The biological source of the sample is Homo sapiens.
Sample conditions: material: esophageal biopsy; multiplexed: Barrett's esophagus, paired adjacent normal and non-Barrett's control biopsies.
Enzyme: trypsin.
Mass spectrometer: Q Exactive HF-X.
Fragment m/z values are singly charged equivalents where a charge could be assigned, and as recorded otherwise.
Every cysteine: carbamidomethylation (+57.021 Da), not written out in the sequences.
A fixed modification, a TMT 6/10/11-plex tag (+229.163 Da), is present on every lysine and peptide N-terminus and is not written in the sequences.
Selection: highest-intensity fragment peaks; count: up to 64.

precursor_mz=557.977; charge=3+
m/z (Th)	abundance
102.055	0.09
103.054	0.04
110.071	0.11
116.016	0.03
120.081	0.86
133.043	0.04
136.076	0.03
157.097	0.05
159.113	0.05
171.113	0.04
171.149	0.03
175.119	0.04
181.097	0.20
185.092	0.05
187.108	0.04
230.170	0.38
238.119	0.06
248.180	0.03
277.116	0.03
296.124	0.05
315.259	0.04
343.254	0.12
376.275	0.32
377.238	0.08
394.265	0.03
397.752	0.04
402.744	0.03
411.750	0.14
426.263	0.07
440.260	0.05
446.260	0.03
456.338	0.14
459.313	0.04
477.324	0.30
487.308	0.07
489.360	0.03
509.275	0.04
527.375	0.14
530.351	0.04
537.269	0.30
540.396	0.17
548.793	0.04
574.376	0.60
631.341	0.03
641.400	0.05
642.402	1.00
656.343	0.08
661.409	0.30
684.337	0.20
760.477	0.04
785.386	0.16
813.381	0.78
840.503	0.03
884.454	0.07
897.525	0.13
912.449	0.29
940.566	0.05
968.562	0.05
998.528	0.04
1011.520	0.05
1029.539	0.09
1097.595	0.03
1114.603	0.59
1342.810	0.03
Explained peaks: 376.275 y_1, 477.324 y_2, 574.376 y_3, 661.409 y_4, 760.477 y_5, 377.238 b_1, 537.269 b_2, 684.337 b_3, 813.381 b_4, 912.449 b_5, 1011.520 b_6, 459.313 y_2-H2O, 509.275 a_2, 656.343 a_3, 785.386 a_4, 884.454 a_5, 157.097 internal-SP-CO, 159.113 internal-VS-CO, 185.092 internal-SP, 187.108 internal-VS, 277.116 internal-FE, 102.055 Imm-E, 120.081 Imm-F, 133.043 Imm-C(cam), 230.170 cleaved tag
Putative peptide: FCFEVVSPTK
Probability correct: 0.99
Next best: none in contention
Modifications: only the fixed ones
Explained intensity: 57%
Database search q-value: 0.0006
Protein match: Arf-GAP with coiled-coil, ANK repeat and PH domain-containing protein 2 (ACAP2, Q15057)
Species: Homo sapiens
Measured neutral mass: 1670.909 Da